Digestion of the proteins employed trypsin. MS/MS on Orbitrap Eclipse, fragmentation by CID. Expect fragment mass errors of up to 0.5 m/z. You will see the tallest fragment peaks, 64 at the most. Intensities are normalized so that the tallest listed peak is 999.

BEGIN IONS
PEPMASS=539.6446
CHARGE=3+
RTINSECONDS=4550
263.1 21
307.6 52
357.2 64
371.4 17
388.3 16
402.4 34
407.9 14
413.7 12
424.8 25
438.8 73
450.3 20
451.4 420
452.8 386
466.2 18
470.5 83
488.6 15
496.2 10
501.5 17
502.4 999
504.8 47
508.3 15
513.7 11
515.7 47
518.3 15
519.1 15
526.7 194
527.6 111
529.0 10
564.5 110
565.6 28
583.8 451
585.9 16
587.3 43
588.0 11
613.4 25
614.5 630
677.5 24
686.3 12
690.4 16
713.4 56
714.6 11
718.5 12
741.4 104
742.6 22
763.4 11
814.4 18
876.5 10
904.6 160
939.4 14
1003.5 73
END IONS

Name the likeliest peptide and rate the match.
[+304.2071]-SYSVYVYK[+304.2071], 99%

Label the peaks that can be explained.
451.4: y1
614.5: y2
307.6: y2²⁺
713.4: y3
357.2: y3²⁺
438.8: y4²⁺
613.4: y7²⁺
741.4: b4
904.6: b5
452.8: b5²⁺
1003.5: b6
502.4: b6²⁺
583.8: b7²⁺

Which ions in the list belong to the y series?
y1, y2, y3, y4 and y7.

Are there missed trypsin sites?
The peptide contains none.